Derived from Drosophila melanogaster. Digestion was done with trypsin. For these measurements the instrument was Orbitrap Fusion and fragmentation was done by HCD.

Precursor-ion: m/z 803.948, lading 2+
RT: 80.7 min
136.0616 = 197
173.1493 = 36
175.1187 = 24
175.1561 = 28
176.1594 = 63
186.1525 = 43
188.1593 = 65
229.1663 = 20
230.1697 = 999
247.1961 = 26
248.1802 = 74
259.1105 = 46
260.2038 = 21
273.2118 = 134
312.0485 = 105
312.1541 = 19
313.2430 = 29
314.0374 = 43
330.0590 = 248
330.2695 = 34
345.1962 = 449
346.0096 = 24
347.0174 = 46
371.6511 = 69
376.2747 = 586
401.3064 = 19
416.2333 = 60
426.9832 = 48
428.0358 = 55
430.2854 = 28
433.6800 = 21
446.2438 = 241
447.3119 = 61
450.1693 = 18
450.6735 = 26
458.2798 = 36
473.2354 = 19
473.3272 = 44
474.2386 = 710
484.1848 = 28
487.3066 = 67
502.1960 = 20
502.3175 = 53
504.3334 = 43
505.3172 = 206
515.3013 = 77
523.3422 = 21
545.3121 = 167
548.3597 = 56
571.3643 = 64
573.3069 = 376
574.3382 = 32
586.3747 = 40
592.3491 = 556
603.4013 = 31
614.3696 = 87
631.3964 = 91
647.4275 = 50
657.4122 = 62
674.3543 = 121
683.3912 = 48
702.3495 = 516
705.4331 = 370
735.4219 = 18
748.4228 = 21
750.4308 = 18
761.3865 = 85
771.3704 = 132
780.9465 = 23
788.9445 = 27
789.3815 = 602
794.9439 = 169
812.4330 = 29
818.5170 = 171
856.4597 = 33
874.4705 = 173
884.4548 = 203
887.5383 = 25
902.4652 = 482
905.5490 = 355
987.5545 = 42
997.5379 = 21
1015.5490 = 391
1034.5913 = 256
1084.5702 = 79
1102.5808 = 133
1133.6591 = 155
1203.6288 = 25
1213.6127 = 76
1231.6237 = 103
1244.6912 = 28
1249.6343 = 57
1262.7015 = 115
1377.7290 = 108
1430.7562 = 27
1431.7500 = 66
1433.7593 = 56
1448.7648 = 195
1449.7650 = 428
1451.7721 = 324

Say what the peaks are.
376.2747 -> y(1) +K[+229.1629], 505.3172 -> y(2) +E, 592.3491 -> y(3) +S, 705.4331 -> y(4) +L, 818.5170 -> y(5) +L, 905.5490 -> y(6) +S, 1034.5913 -> y(7) +E, 1133.6591 -> y(8) +V, 1262.7015 -> y(9) +E, 345.1962 -> b(1) +[+229.1629]-D, 474.2386 -> b(2) +E, 573.3069 -> b(3) +V, 702.3495 -> b(4) +E, 789.3815 -> b(5) +S, 902.4652 -> b(6) +L, 1015.5490 -> b(7) +L, 1102.5808 -> b(8) +S, 1231.6237 -> b(9) +E, 487.3066 -> y(2)-H2O, 574.3382 -> y(3)-H2O, 887.5383 -> y(6)-H2O, 1244.6912 -> y(9)-H2O, 771.3704 -> b(5)-H2O, 884.4548 -> b(6)-H2O, 997.5379 -> b(7)-H2O, 1084.5702 -> b(8)-H2O, 1213.6127 -> b(9)-H2O, 446.2438 -> a(2), 545.3121 -> a(3), 674.3543 -> a(4), 761.3865 -> a(5), 874.4705 -> a(6), 987.5545 -> a(7), 1203.6288 -> a(9), 794.9439 -> p-H2O 2+, 230.1697 -> cleaved tag

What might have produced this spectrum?
#1 [+229.1629]-DEVESLLSEK[+229.1629] [0.99]

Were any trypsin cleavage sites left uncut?
No site was missed.